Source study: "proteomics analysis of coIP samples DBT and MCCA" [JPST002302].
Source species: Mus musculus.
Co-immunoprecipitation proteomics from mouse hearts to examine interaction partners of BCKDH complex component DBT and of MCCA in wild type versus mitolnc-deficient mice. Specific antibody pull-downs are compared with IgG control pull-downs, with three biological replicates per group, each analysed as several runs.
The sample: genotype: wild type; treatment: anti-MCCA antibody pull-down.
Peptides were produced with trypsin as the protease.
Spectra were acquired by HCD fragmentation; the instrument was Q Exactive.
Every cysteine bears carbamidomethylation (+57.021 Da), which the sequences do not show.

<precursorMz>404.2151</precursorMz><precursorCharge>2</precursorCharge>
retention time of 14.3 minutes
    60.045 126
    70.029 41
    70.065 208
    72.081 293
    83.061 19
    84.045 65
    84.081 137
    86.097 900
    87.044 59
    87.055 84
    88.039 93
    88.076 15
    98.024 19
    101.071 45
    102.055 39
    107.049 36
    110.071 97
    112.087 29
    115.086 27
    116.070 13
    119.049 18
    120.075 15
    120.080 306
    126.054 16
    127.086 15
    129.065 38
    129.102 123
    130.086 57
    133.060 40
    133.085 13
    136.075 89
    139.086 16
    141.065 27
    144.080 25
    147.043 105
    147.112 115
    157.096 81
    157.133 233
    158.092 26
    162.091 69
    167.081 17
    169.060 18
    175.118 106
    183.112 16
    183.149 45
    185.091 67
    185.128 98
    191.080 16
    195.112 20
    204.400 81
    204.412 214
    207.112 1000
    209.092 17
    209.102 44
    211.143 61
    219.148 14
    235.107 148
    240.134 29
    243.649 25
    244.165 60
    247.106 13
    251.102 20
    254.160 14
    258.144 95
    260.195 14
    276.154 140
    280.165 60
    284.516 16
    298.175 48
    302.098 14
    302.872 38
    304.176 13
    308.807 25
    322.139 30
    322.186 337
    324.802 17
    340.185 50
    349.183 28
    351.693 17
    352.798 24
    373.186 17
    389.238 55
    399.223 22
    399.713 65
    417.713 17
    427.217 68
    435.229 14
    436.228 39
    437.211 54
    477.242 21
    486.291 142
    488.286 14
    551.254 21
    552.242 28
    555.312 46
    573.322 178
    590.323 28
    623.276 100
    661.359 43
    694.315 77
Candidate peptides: {"SFSPLEK": "very strong, 99%"}
Modifications: none
Molecular formula: C37H58N8O12
Error: -2.2 ppm
Bond coverage: 5 of 6
Source protein: Sarcalumenin (Srl, Q7TQ48)
Position in protein: 157-163
Neutral mass: 806.416 Da
Marked peaks: 60.05 -> a1, 70.07 -> imm(P), 84.05 -> imm(E-18), 84.08 -> imm(K-17), 86.10 -> imm(L/I), 102.06 -> imm(E), 120.08 -> imm(F), 129.10 -> y1-18, 130.09 -> y1-17, 147.11 -> y1, 157.10 -> int. SP-28, 167.08 -> int. SP-18, 183.15 -> int. PL-28, 185.09 -> int. SP, 207.11 -> a2, 211.14 -> int. PL, 235.11 -> b2, 243.65 -> y4^2, 258.14 -> y2-18, 276.15 -> y2, 280.17 -> int. SPL-18, 298.18 -> int. SPL, 322.14 -> b3, 340.19 -> int. PLE, 351.69 -> y6-18^2, 389.24 -> y3, 427.22 -> int. SPLE, 486.29 -> y4, 555.31 -> y5-18, 573.32 -> y5
Probable co-eluting peptide: LAADDFR (2+, m/z 404.20): 175.12 -> y1, 185.13 -> b2, 322.19 -> y2, 437.21 -> y3, 552.24 -> y4, 623.28 -> y5, 694.32 -> y6